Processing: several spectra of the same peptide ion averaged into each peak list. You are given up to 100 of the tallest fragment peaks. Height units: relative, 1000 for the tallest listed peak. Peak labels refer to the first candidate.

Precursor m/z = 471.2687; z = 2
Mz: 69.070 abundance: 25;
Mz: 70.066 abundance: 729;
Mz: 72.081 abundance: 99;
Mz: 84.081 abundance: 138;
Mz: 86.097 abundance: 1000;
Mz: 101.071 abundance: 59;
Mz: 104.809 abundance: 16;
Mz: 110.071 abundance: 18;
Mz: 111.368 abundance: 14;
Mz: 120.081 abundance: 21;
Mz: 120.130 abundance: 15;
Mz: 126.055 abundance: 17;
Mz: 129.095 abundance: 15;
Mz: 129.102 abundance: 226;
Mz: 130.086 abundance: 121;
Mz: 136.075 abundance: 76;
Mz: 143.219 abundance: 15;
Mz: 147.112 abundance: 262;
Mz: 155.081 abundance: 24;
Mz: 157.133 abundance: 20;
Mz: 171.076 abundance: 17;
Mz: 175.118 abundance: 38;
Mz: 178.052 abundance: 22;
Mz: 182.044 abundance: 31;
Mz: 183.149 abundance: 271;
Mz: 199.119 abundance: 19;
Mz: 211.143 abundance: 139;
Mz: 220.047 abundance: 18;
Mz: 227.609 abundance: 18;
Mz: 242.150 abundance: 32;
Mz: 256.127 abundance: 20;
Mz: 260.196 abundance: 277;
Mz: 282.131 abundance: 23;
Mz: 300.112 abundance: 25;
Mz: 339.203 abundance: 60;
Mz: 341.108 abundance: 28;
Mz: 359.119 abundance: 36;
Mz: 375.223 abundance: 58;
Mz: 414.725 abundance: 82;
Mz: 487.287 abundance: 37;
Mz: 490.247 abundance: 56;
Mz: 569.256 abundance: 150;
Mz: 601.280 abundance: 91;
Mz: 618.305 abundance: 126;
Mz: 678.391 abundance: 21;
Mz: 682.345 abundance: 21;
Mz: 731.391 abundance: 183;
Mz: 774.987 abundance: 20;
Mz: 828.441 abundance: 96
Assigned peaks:
ion	m/z
y1 +K	147.112
y2 +L	260.196
y3 +D	375.223
y4 +D	490.247
y5 +Q	618.305
y6 +L	731.391
y7 +P	828.441
y7^2+	414.725
b2 +IP	211.143
b6	682.345
y1-H2O	129.102
y1-NH3	130.086
y5-NH3	601.280
a2	183.149
internal-LQ	242.150
internal-PLQ	339.203
internal-QDD	359.119
internal-PLQDD	569.256
P immonium	70.066
K-NH3 immonium	84.081
L/I immonium	86.097
Q immonium	101.071
Possible sequences:
- IPLQDDLK [very high, 99%]
Elemental formula: C42H72N10O14
Matched intensity: 86%
Cleavages seen: 7 of 7
From protein: Complement component C9 (C9, P06683)
Protein positions: 387-394

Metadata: The origin of the sample is Mus musculus. Precursors were fragmented using HCD.